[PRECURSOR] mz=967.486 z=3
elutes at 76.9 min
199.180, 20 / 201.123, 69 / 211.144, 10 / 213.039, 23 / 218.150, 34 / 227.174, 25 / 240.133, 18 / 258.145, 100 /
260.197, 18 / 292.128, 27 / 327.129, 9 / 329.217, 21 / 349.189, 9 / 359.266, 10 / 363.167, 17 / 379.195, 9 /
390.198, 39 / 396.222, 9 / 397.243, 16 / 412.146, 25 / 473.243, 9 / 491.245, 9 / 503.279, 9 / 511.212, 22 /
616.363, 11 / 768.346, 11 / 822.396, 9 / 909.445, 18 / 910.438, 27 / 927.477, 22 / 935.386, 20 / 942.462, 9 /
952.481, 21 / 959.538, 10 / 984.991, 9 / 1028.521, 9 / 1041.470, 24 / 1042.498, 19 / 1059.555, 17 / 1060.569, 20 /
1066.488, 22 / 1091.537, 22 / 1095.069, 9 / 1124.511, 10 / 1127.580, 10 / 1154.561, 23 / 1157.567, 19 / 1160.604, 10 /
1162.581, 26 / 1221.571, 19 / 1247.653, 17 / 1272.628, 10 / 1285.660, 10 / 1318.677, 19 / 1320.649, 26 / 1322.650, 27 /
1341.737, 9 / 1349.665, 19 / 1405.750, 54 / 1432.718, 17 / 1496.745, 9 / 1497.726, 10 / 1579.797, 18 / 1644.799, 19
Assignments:
201.123: b2
218.150: y2
240.133: b3-H2O
258.145: b3
292.128: int. GYA
327.129: int. DNP
363.167: int. GYAA
390.198: y4
396.222: b5-H2O
503.279: y5
616.363: y6
822.396: y14(2+)
927.477: y16(2+)
1091.537: y19(2+)
1162.581: y21(2+)
1221.571: y11
1272.628: y23(2+)
1349.665: y12
1496.745: y13
Ranking:
#1 SLGVGYAAVDNPIFFKENTNM[+15.9949]LLGDAK (99%)
Monoisotopic mass: 2899.4426 Da | Explained intensity: 38% | Backbone bonds with an ion: 14 of 26 | Source protein: proton-translocating NAD(P)(+) transhydrogenase (DPMN_022561, A0A9D4SBT4) | Protein positions: 139-165 | Organism: Dreissena polymorpha | Order not fixed by the main ion series: S1-L2, G5-Y6, V9-N11, P12-I13, E17-M21, G24-D25, A26-K27

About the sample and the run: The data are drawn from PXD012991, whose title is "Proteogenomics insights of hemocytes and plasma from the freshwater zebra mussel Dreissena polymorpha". The material is from Dreissena polymorpha. The digestion used trypsin. MS/MS acquired on Q Exactive.